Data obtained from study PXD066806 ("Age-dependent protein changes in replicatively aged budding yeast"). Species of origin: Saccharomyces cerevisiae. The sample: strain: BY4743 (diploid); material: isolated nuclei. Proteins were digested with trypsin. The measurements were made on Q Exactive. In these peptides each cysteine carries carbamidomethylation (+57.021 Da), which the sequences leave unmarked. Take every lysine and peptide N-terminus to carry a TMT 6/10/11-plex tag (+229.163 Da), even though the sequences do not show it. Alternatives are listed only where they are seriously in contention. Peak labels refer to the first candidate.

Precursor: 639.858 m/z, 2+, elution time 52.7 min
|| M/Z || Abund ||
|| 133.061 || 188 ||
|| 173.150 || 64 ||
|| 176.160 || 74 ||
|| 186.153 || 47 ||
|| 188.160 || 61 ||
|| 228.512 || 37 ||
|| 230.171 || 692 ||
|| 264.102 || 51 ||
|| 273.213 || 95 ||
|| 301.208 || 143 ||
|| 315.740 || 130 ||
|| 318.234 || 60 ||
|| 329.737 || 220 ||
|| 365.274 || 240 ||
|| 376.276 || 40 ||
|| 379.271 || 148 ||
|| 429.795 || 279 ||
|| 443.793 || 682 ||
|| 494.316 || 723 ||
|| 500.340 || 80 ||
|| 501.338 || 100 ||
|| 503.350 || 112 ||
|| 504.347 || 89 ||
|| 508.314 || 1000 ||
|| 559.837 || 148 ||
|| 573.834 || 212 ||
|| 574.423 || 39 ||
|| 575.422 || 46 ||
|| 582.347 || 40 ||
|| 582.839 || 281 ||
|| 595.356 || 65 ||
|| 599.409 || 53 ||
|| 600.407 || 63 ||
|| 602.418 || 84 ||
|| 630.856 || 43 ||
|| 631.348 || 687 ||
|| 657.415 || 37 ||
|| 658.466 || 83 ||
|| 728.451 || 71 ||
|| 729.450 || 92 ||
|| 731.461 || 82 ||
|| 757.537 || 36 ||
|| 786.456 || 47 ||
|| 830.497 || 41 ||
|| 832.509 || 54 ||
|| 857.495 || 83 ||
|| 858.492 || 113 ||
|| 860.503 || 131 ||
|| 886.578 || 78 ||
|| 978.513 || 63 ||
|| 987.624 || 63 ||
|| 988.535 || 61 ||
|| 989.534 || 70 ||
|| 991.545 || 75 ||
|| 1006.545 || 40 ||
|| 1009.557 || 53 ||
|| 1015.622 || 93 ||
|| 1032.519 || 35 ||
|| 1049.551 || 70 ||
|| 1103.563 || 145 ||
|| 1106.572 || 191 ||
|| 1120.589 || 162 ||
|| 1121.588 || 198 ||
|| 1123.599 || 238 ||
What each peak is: 133.061 y1, 230.171 whole tag, 264.102 y2, 273.213 a1, 301.208 b1, 443.793 b4²⁺, 508.314 b5²⁺, 573.834 b6²⁺, 630.856 precursor-H2O²⁺, 631.348 precursor-NH3²⁺, 658.466 b2, 757.537 b3, 886.578 b4, 978.513 y6, 987.624 a5, 1015.622 b5
Suggested sequence: AKVEEMN
Match confidence: 98%
Lower-ranked matches: none
Formula: C49[13C]8H97N11[15N]2O17S; Theoretical neutral mass: 1277.7055 Da; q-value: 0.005; Precursor neutral mass: 1277.701 Da; Order taken from the database: none